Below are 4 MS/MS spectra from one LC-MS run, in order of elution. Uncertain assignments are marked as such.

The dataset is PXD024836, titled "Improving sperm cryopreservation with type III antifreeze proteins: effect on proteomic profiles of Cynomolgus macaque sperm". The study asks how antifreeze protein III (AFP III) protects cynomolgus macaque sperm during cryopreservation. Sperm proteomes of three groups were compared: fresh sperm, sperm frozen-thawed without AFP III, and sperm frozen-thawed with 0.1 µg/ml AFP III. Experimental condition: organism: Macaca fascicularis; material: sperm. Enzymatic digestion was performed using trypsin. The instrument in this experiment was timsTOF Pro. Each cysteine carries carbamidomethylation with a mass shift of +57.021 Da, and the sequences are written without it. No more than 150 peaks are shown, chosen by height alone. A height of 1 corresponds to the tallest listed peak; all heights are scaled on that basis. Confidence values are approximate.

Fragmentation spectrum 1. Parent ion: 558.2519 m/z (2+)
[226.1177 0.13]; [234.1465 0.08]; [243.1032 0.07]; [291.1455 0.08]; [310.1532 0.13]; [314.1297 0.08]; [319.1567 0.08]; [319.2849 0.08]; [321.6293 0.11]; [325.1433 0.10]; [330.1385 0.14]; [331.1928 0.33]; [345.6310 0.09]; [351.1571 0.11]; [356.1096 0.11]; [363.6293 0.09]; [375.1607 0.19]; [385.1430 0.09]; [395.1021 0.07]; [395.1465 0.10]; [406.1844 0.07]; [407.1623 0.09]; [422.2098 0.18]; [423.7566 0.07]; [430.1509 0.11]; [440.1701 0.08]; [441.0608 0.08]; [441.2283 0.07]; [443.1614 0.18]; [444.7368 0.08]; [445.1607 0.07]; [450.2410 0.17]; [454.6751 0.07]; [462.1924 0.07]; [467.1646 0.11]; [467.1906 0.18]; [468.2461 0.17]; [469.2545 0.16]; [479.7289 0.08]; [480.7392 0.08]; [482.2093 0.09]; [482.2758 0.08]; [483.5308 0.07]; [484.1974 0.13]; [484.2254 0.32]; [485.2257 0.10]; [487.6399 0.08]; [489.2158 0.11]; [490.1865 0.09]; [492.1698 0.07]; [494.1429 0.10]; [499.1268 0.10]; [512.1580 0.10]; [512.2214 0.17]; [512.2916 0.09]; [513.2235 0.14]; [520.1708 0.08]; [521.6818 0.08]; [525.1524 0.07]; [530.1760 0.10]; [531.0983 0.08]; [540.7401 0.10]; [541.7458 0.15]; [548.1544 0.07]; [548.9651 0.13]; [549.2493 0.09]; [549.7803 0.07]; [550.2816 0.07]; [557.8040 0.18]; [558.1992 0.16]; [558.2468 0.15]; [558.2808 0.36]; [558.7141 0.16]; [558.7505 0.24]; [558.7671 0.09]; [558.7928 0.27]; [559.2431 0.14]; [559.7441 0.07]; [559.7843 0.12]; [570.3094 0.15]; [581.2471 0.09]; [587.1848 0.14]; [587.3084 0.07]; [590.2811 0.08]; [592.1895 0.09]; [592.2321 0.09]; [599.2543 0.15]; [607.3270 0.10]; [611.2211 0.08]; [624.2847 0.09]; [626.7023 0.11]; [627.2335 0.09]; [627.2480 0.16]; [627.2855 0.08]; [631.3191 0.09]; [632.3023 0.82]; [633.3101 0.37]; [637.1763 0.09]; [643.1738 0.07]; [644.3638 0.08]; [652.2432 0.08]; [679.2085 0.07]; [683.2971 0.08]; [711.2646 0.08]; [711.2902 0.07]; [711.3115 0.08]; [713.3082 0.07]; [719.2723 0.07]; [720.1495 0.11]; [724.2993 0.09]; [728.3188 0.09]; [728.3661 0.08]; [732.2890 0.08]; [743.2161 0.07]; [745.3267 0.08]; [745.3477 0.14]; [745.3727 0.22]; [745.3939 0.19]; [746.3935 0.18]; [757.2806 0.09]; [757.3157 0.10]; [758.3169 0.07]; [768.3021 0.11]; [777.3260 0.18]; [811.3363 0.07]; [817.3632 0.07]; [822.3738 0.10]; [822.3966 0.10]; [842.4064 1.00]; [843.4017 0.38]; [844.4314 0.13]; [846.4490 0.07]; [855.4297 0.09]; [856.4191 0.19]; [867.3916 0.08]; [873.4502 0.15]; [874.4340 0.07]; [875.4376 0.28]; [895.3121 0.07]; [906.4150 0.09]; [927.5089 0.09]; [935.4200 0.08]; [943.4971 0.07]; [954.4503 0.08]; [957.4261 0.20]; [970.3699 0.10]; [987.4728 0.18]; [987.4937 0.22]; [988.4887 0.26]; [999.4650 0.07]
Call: GTDPNYHPSK - confident, 99%
Elemental formula: C48H70N14O17
Theoretical neutral mass: 1114.5043 Da
Precursor mass error: -13.5 ppm
Cleavages seen: 7 of 9
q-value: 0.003
Explained peaks:
  234.1465 y2
  331.1928 y3
  450.2410 y4-H2O
  467.1906 b5-H2O
  468.2461 y4
  549.2493 prec-H2O 2+
  631.3191 y5
  728.3188 y6-NH3
  745.3727 y6
  768.3021 b7-NH3
  842.4064 y7
  957.4261 y8

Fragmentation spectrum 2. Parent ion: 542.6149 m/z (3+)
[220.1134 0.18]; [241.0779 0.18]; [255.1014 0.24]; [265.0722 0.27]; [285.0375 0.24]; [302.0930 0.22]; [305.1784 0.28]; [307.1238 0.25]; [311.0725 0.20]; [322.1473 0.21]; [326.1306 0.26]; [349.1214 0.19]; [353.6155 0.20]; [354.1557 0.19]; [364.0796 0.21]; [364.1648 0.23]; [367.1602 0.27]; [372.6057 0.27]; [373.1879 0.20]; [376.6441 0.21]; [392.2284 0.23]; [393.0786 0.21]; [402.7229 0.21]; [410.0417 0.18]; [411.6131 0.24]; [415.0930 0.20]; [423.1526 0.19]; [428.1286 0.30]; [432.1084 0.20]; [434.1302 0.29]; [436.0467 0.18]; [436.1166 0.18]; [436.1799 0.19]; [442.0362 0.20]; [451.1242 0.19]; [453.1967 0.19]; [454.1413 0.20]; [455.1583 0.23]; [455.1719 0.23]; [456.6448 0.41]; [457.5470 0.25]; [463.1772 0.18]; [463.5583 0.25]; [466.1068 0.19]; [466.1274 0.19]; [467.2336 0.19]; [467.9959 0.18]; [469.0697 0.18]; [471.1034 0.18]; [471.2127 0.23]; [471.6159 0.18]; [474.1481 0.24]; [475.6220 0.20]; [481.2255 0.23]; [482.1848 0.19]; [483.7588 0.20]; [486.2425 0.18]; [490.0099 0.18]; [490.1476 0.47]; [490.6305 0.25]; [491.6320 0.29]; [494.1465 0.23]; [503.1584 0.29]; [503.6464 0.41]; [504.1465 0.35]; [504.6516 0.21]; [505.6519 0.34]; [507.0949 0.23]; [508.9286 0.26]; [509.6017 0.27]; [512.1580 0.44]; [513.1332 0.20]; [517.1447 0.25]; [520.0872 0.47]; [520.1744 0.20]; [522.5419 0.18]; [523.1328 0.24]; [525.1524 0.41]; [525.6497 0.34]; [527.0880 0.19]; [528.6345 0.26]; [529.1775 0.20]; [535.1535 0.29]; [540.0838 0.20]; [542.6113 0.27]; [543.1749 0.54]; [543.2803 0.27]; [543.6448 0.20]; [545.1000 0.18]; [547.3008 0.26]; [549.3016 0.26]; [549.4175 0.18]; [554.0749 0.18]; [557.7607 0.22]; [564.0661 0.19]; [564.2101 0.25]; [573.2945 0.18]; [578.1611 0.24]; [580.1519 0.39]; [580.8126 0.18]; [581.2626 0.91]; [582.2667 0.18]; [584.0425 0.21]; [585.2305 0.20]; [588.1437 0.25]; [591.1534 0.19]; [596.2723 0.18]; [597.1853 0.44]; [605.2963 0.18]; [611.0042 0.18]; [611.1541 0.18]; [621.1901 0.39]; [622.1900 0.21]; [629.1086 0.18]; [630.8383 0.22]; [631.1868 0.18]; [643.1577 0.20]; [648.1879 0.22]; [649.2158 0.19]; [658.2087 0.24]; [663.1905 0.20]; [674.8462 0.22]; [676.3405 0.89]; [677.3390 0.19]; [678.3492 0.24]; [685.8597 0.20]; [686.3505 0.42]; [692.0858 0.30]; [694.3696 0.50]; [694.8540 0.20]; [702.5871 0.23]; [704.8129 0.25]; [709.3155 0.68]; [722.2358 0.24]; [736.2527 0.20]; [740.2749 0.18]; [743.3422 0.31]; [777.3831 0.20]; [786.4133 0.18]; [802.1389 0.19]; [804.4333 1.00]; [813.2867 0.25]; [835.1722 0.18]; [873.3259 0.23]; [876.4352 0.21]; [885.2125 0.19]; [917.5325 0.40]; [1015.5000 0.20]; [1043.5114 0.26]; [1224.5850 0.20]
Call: THQVDQLKEEISAK - confident, 99%
Elemental formula: C69H116N20O25
Theoretical neutral mass: 1624.8420 Da
Precursor mass error: -11.8 ppm
Cleavages seen: 8 of 13
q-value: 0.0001
Explained peaks:
  305.1784 y3
  402.7229 y7 2+
  467.2336 b8-NH3 2+
  542.6113 prec 3+
  547.3008 y5
  580.8126 y10 2+
  581.2626 b5
  582.2667 b5 iso1
  596.2723 b10-NH3 2+
  676.3405 y6
  677.3390 y6 iso1
  685.8597 y12-NH3 2+
  694.3696 y12 2+
  709.3155 b6
  786.4133 y7-H2O
  804.4333 y7
  917.5325 y8

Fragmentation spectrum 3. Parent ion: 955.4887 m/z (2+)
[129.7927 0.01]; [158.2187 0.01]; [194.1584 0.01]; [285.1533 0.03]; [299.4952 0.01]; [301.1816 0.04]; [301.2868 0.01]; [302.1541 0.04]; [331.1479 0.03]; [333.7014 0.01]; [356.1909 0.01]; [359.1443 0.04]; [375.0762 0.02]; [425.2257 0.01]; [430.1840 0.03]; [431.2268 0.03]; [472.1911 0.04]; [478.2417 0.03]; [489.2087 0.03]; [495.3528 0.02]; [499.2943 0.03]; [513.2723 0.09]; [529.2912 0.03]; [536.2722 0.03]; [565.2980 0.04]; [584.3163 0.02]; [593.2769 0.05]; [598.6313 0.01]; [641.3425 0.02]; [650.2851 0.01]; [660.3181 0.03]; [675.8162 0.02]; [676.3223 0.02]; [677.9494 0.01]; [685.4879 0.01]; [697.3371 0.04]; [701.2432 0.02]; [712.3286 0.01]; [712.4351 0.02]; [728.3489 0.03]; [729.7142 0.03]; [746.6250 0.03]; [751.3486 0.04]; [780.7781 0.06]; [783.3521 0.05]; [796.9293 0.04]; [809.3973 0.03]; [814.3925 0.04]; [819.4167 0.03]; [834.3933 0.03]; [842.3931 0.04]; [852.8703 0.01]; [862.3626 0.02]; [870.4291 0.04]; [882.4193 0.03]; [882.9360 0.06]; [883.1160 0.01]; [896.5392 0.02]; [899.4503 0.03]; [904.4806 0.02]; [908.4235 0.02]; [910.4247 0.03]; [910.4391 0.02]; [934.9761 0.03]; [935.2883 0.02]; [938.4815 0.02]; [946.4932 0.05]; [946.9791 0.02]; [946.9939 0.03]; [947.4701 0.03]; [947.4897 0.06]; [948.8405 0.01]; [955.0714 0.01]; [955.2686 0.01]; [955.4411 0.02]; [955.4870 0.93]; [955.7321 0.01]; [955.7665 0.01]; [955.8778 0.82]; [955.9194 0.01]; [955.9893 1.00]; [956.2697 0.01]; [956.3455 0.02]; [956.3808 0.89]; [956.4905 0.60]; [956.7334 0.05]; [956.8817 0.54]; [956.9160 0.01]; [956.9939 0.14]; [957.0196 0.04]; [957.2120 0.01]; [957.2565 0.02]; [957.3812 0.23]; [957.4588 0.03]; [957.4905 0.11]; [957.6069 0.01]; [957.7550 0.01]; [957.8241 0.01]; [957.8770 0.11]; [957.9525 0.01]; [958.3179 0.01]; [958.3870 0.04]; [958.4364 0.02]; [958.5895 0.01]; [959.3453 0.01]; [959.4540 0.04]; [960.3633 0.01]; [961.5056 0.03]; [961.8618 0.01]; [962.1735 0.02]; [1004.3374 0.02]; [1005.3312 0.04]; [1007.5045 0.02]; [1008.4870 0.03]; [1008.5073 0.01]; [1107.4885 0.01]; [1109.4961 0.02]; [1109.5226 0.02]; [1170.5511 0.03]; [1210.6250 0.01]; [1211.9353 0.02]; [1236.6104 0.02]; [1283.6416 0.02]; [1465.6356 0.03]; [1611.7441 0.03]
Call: LLGNTQLYHQTQHTQK - tentative, 45%
Explained peaks:
  499.2943 b5
  513.2723 y4
  641.3425 y5
  697.3371 y11-H2O 2+
  809.3973 b14-H2O 2+
  842.3931 y14 2+
  870.4291 y7
  946.4932 prec-H2O 2+
  946.9791 prec-NH3 2+
  946.9939 prec-H2O 2+ iso1
  947.4897 prec-H2O 2+ iso2
  955.4870 prec 2+
  1007.5045 y8
  1008.5073 y8 iso1
  1170.5511 y9
  1283.6416 y10

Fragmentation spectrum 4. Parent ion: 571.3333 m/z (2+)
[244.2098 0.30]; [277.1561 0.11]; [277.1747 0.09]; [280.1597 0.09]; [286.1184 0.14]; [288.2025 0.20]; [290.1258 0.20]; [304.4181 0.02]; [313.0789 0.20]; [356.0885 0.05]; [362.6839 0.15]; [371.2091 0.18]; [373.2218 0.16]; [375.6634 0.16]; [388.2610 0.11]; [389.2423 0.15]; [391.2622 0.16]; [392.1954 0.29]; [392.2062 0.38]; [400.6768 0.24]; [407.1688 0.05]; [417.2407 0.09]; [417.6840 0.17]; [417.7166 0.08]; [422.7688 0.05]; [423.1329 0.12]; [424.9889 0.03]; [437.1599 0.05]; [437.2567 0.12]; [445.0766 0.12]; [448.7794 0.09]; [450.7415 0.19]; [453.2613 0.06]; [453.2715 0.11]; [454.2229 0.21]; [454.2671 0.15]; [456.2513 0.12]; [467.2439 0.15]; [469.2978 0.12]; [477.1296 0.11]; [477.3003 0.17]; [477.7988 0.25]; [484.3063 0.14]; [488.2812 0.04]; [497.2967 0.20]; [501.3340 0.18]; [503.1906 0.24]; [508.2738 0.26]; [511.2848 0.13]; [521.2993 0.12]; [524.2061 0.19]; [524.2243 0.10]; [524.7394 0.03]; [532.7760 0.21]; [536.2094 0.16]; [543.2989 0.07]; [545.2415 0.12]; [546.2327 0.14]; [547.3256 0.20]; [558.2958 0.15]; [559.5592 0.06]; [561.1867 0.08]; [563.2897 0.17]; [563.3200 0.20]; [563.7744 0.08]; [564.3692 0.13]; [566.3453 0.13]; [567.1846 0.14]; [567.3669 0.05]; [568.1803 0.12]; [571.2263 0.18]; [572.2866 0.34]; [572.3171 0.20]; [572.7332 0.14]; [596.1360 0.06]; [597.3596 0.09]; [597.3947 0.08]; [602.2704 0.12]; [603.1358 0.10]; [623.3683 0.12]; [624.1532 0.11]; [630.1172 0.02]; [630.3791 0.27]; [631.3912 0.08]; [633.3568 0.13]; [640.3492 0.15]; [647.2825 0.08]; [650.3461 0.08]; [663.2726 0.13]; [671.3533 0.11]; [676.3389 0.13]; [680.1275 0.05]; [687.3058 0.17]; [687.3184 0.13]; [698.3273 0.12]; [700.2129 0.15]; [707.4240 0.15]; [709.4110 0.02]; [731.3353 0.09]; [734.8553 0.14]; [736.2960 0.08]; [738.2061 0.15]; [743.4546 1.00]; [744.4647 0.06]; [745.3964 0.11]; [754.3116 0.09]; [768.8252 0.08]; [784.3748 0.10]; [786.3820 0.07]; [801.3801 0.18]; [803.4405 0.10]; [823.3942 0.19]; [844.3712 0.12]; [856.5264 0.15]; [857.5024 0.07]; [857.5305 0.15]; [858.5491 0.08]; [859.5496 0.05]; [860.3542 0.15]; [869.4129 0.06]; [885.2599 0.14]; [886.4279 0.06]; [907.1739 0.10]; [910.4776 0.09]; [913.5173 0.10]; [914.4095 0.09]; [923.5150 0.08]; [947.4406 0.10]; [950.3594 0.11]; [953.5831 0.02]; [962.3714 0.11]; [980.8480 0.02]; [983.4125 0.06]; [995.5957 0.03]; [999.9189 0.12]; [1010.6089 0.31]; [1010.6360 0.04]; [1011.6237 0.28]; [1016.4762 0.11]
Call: MGPILEILQK - confident, 99%
Elemental formula: C52H92N12O14S
Theoretical neutral mass: 1140.6577 Da
Precursor mass error: -4.9 ppm
Cleavages seen: 7 of 9
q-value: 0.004
Explained peaks:
  286.1184 b3
  388.2610 y3
  477.3003 y8 2+
  484.3063 y4-NH3
  497.2967 y9-NH3 2+
  501.3340 y4
  630.3791 y5
  743.4546 y6
  744.4647 y6 iso1
  856.5264 y7
  857.5305 y7 iso1
  953.5831 y8
  1010.6089 y9